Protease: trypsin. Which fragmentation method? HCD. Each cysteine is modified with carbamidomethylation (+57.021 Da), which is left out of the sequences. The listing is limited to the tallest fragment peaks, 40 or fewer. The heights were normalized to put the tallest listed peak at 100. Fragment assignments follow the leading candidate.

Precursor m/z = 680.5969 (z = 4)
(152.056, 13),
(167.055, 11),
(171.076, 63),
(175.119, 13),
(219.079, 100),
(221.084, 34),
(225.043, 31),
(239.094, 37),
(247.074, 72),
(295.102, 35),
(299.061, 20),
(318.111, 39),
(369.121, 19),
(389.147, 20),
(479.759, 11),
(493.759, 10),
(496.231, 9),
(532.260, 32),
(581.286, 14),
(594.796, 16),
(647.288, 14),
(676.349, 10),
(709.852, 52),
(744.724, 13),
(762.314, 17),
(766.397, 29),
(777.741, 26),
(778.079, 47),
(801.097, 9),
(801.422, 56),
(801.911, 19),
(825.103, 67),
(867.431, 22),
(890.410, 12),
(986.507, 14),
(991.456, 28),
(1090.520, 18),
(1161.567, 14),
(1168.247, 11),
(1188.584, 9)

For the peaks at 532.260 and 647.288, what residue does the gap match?
Observed 115.028, residue mass 115.027, matched to aspartate (D).

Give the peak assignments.
175.12 y1 | 532.26 y4 | 647.29 y5 | 762.31 y6 | 890.41 y7 | 991.46 y8 | 496.23 y8^2+ | 1090.52 y9 | 1161.57 y10 | 581.29 y10^2+ | 709.85 y13^2+ | 766.40 y14^2+ | 801.91 y15^2+ | 867.43 y16^2+ | 744.72 y20^3+ | 777.74 y21^3+ | 801.42 y22^3+ | 825.10 y23^3+ | 247.07 b2 | 318.11 b3 | 389.15 b4 | 986.51 b9 | 493.76 b9^2+ | 1188.58 b11 | 594.80 b11^2+ | 219.08 a2 | 778.08 y21^3+ M+1

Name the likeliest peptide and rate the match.
DMAAVQRTLMALGSLAVTKN(deam)DGHYR
Est. probability: 0.99